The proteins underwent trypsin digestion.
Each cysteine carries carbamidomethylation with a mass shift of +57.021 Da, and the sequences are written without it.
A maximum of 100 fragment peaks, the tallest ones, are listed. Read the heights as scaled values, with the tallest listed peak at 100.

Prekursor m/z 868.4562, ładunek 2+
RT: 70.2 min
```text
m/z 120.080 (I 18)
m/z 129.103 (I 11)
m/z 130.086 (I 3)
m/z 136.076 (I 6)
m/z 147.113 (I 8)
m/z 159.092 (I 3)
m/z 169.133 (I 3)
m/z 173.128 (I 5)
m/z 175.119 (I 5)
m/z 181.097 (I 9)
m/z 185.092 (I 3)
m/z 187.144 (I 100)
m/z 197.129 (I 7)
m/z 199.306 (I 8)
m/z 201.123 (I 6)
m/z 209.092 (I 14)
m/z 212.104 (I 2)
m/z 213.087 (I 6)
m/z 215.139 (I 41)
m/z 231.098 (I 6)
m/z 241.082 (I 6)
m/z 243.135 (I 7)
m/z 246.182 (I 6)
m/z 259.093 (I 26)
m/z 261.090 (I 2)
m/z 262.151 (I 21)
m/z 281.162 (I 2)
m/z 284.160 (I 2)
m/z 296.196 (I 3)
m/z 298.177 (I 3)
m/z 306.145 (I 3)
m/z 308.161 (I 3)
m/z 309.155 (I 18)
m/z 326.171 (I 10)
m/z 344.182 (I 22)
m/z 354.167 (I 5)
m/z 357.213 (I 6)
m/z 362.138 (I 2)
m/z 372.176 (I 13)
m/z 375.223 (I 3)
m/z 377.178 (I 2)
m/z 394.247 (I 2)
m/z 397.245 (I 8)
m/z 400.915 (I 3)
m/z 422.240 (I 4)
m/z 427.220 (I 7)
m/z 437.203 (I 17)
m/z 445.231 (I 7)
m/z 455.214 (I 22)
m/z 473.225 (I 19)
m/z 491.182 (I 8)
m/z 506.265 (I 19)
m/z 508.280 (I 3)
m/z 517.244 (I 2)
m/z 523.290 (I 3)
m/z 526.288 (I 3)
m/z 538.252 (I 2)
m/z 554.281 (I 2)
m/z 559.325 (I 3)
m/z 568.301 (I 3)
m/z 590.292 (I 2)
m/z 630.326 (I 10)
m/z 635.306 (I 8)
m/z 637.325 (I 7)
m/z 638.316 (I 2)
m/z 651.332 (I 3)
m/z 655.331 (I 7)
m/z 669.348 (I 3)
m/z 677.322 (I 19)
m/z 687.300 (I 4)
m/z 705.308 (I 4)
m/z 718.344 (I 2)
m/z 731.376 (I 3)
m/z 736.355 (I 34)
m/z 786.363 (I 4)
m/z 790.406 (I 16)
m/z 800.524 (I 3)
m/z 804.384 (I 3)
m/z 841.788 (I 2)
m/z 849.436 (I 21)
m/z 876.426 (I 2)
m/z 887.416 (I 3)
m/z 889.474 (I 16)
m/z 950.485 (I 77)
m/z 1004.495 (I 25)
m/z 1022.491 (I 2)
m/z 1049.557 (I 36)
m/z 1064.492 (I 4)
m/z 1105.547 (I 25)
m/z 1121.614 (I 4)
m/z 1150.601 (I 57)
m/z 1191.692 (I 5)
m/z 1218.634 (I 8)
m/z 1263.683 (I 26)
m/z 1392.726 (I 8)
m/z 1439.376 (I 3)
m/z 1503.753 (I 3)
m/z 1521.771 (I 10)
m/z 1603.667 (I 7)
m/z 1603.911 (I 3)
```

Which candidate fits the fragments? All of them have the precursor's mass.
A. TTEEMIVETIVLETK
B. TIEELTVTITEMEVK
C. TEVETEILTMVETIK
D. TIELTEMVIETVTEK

Option B.

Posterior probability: 99%
Fragment matches: y1 = 147.113, y2 = 246.182, y3 = 375.223, y4 = 506.265, y5 = 635.306, y6 = 736.355, y7 = 849.436, y8 = 950.485, y9 = 1049.557, y10 = 1150.601, y11 = 1263.683, y12 = 1392.726, y13 = 1521.771, b2 = 215.139, b3 = 344.182, b4 = 473.225, y1-18 = 129.103, y1-17 = 130.086, y3-18 = 357.213, y6-18 = 718.344, y13-18 = 1503.753, b2-18 = 197.129, b3-18 = 326.171, b4-18 = 455.214, b5-18 = 568.301, b6-18 = 669.348, a2 = 187.144, a4 = 445.231, internal TV-28 = 173.128, internal TV = 201.123, internal TE-18 = 213.087, internal TE = 231.098, internal EE-18 = 241.082, internal IE = 243.135, internal EE = 259.093, internal EM = 261.090, internal IEE-18 = 354.167, internal TEM = 362.138, internal IEE = 372.176, internal TEME = 491.182